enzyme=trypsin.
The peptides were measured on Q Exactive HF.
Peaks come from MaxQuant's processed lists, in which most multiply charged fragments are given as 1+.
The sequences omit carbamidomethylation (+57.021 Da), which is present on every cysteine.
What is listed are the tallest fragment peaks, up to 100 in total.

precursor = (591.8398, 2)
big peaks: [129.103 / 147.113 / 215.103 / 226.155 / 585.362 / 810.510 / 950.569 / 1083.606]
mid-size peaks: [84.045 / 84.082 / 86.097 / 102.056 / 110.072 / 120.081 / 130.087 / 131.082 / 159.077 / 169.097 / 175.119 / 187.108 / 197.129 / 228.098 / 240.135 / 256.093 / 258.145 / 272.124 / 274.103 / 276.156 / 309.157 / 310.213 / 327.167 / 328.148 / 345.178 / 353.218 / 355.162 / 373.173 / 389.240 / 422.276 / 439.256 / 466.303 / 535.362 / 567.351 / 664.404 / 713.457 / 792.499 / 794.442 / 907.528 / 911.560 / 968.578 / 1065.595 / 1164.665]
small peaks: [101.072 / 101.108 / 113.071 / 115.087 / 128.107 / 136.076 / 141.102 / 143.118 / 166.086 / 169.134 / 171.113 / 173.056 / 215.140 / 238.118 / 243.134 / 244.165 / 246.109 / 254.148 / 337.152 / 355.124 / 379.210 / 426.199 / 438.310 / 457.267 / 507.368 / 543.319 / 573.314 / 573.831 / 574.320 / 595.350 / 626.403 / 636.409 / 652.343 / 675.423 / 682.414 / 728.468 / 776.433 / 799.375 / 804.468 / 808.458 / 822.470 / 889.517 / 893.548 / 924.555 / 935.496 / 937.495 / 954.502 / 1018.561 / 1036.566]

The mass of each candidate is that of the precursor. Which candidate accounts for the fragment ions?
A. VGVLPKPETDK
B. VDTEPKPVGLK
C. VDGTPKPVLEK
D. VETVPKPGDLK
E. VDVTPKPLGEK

The answer is C.

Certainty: almost certain, 99%
Peak identities:
y7 810.510
y5 585.362
y1-H2O 129.103
y1 147.113
y9-H2O 950.569
int(PK) 226.155
y10 1083.606
b2 215.103
y1-NH3 130.087
imm K-NH3 84.082
b3 272.124
y9 968.578
y2-H2O 258.145
imm L/I 86.097
int(PKPVLE) 664.404
a2 187.108
y2 276.156
int(PKPVL) 535.362
y10-H2O 1065.595
int(PVLE) 439.256
imm E 102.056
y3 389.240
int(PVL) 310.213
b4-H2O 355.162
int(GT-CO) 131.082
int(PV) 197.129
y5-H2O 567.351
int(GT) 159.077
int(DGT) 274.103
b8 794.442
y8 911.560
int(PKPV) 422.276
b9 907.528
y6 713.457
b4 373.173
y7-H2O 792.499
imm E-H2O 84.045
int(DGT-H2O) 256.093
a4 345.178
b9-H2O 889.517
int(PV-CO) 169.134
b10 1036.566
int(LE) 243.134
int(KPVL) 438.310
b10-H2O 1018.561
b8-H2O 776.433
y8-H2O 893.548
int(DG) 173.056
imm K 101.108
int(LE-CO) 215.140